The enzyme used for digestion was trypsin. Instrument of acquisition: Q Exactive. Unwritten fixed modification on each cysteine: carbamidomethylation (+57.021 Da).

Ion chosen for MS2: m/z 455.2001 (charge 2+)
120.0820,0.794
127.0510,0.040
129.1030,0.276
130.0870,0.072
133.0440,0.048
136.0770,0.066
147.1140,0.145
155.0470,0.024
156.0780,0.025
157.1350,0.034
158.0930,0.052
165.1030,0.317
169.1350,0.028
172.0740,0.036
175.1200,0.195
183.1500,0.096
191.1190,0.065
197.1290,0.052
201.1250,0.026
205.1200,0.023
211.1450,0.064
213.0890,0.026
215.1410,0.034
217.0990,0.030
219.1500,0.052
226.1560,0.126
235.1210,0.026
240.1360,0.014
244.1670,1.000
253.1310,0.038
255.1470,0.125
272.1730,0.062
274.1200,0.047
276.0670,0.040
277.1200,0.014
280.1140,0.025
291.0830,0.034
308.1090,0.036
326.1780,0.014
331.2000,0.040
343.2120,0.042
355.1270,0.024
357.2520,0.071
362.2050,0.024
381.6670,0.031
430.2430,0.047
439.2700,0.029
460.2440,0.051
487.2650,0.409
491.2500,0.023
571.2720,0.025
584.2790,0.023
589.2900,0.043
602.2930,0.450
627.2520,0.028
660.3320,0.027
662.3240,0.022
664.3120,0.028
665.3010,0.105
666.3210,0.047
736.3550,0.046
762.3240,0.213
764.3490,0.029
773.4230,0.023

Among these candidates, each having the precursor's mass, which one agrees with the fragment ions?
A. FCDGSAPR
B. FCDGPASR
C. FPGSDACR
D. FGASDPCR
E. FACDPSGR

Answer: A
Matched b and y ions: 9 for A, 7 for B, 3 for C, 4 for D and 3 for E.

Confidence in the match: 99%
Interpreted peaks:
y1	175.1200
y2	272.1730
y3	343.2120
y4	430.2430
y5	487.2650
y6	602.2930
y7	762.3240
y7 2+	381.6670
b2	308.1090
y1-NH3	158.0930
y2-NH3	255.1470
y6-H2O	584.2790
a2	280.1140
internal CD	276.0670
imm F	120.0820
imm C(cam)	133.0440